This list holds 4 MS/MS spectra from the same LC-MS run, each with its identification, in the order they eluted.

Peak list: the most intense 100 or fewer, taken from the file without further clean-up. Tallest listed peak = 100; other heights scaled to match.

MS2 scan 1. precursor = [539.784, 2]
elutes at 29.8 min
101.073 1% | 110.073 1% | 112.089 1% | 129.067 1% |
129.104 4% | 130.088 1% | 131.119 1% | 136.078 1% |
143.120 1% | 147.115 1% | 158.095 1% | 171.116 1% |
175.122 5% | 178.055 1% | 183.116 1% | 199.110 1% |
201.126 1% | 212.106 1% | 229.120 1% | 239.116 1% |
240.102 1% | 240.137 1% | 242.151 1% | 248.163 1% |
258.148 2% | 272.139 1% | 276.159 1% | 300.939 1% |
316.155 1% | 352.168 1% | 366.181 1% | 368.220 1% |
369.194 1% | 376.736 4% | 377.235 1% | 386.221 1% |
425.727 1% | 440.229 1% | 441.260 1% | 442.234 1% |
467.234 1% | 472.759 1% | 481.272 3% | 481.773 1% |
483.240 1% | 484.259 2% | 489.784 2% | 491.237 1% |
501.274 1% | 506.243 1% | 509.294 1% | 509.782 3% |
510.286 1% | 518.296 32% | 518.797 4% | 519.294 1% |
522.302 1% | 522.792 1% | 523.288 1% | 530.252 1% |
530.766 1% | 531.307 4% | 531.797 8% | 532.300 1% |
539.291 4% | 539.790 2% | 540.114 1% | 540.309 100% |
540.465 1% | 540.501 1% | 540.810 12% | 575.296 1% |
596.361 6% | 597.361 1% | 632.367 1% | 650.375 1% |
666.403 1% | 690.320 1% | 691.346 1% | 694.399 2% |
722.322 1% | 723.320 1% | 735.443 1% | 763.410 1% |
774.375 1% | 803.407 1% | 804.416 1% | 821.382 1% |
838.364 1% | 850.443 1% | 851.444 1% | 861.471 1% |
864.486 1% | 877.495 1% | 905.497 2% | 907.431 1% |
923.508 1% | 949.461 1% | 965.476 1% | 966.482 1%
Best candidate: IDSMLKDEK
Est. probability: 0.90
Mods: none; Theoretical neutral mass: 1077.5376 Da; Explained intensity: 7%; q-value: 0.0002; Precursor neutral mass: 1077.553 Da
Assignments: [(129.104, "y1-H2O"), (258.148, "y2-H2O"), (147.115, "y1"), (965.476, "y8"), (850.443, "y7"), (229.120, "b2"), (276.159, "y2"), (803.407, "b7"), (130.088, "y1-NH3"), (201.126, "a2"), (425.727, "y7++"), (483.240, "y8++"), (632.367, "y5"), (966.482, "y8 M+1"), (316.155, "b3"), (501.274, "y4-H2O"), (851.444, "y7 M+1"), (763.410, "y6"), (804.416, "b7 M+1")]

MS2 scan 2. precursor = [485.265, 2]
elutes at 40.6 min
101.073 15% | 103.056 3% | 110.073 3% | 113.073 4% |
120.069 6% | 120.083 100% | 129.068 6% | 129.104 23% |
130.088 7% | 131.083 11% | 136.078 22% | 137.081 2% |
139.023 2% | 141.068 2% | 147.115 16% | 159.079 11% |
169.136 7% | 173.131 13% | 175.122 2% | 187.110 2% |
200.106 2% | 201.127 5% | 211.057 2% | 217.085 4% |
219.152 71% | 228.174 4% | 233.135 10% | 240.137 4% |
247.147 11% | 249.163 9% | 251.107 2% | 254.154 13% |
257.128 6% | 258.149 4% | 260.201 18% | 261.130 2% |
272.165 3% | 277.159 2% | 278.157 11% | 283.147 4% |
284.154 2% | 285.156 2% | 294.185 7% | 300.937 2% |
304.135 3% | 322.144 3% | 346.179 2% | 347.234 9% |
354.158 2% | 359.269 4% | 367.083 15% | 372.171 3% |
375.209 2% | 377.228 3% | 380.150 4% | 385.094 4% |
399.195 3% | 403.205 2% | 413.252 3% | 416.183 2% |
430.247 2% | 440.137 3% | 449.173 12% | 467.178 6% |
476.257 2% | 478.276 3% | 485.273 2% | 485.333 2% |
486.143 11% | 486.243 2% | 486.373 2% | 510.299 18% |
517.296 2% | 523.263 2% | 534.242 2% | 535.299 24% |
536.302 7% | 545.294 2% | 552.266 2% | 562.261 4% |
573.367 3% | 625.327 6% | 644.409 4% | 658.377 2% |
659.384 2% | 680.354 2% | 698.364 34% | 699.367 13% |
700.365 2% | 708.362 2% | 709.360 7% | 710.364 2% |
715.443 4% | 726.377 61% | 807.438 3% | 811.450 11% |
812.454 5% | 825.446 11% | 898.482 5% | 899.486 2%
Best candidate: ASLYGTVMK
Est. probability: 0.99
Mods: none; Theoretical neutral mass: 968.5001 Da; Explained intensity: 31%; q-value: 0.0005; Precursor neutral mass: 968.515 Da
Assignments: [(698.364, "y6"), (535.299, "y5"), (129.104, "y1-H2O"), (136.078, "immonium Y"), (147.115, "y1"), (254.154, "b3-H2O"), (699.367, "y6 M+1"), (131.083, "a2"), (278.157, "y2"), (159.079, "b2"), (811.450, "y7"), (536.302, "y5 M+1"), (130.088, "y1-NH3"), (812.454, "y7 M+1"), (898.482, "y8"), (240.137, "internal GTV-H2O"), (258.149, "internal GTV"), (322.144, "internal YGT"), (377.228, "y3"), (304.135, "internal YGT-H2O"), (478.276, "y4"), (272.165, "b3"), (141.068, "b2-H2O"), (700.365, "y6 M+2"), (680.354, "y6-H2O"), (899.486, "y8 M+1"), (137.081, "immonium Y M+1"), (476.257, "precursor-H2O++"), (261.130, "y2-NH3")]

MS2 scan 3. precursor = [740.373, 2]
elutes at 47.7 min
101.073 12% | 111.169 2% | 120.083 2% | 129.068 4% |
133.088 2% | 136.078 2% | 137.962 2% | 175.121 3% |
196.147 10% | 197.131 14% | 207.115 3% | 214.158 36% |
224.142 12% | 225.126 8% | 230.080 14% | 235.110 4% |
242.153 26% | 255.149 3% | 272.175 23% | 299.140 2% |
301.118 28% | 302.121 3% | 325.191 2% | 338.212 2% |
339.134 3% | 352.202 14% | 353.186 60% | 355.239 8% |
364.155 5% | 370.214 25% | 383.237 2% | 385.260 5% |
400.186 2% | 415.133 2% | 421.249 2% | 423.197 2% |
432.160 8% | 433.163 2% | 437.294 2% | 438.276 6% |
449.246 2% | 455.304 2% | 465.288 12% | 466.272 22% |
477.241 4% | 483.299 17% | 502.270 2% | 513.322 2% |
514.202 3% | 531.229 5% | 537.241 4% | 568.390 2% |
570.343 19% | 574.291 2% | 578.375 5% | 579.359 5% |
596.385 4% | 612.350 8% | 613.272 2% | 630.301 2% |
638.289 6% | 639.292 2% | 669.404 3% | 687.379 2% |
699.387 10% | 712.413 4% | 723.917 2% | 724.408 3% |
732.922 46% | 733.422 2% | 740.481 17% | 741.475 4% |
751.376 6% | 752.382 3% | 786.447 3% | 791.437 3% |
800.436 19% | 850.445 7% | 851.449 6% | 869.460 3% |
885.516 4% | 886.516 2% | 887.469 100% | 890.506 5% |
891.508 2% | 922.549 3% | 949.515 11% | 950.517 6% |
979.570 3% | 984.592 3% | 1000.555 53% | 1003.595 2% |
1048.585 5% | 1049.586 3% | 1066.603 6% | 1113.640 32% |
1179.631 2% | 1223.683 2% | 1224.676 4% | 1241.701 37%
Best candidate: DNAMVVVITNM[Oxidation]EK
Est. probability: 0.90
Mods: oxidation on M11; Theoretical neutral mass: 1478.7109 Da; Explained intensity: 16%; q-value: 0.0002; Taxon: Carnobacterium divergens; Precursor neutral mass: 1478.731 Da
Assignments: [(301.118, "b3"), (230.080, "b2"), (949.515, "y8"), (432.160, "b4"), (850.445, "y7"), (638.289, "y5"), (751.376, "y6"), (851.449, "y7 M+1"), (950.517, "y8 M+1"), (1048.585, "y9"), (531.229, "b5"), (885.516, "y8-CH4SO"), (537.241, "y4"), (786.447, "y7-CH4SO"), (1049.586, "y9 M+1"), (302.121, "b3 M+1"), (514.202, "b5-NH3"), (984.592, "y9-CH4SO"), (752.382, "y6 M+1"), (630.301, "b6"), (687.379, "y6-CH4SO"), (415.133, "b4-NH3"), (886.516, "y8-CH4SO M+1"), (574.291, "y5-CH4SO"), (1179.631, "y10"), (613.272, "b6-NH3"), (423.197, "y3"), (433.163, "b4 M+1"), (639.292, "y5 M+1")]
Probable co-eluting peptide: YAELIVSTGVNVSK (2+), giving b2 235.110, b3 364.155, b4 477.241, y8 791.437, y9 890.506, y10 1003.595

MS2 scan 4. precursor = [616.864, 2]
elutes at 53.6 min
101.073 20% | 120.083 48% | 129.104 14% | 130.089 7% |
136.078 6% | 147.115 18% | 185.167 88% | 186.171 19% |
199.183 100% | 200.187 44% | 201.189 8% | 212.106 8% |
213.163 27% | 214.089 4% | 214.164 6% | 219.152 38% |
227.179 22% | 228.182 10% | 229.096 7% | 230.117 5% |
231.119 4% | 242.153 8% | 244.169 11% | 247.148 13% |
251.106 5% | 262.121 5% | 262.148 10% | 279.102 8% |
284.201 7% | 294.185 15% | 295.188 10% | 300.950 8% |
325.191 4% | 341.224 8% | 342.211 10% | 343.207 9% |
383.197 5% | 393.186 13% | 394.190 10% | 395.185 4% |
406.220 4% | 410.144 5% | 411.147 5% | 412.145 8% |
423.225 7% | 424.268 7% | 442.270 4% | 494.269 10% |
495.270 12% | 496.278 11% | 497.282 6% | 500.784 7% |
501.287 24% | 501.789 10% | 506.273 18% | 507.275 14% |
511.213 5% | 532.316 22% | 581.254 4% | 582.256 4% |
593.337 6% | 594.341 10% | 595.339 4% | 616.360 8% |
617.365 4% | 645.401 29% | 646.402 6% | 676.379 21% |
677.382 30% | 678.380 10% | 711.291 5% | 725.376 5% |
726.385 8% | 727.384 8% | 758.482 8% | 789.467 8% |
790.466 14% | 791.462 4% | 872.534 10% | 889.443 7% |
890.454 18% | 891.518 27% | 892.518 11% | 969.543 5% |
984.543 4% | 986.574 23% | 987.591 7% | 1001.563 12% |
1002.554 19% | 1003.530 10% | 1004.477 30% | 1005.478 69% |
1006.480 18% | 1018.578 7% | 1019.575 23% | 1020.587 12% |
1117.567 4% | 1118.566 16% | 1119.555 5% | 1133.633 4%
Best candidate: VFNNLISNALK
Est. probability: 0.99
Mods: none; Theoretical neutral mass: 1231.6925 Da; Explained intensity: 18%; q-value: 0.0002; Precursor neutral mass: 1231.713 Da
Assignments: [(120.083, "immonium F"), (219.152, "a2"), (645.401, "y6"), (986.574, "y9"), (532.316, "y5"), (147.115, "y1"), (129.104, "y1-H2O"), (247.148, "b2"), (872.534, "y8"), (758.482, "y7"), (130.089, "y1-NH3"), (646.402, "y6 M+1"), (969.543, "y9-NH3"), (1133.633, "y10")]

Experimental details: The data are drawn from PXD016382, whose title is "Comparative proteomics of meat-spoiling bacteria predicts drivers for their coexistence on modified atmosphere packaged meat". Conditions of this sample: material: bacterial cells; medium: meat simulation medium; time: exponential growth phase. Cleavage enzyme: trypsin. Spectra from Q Exactive HF-X, fragmentation method HCD.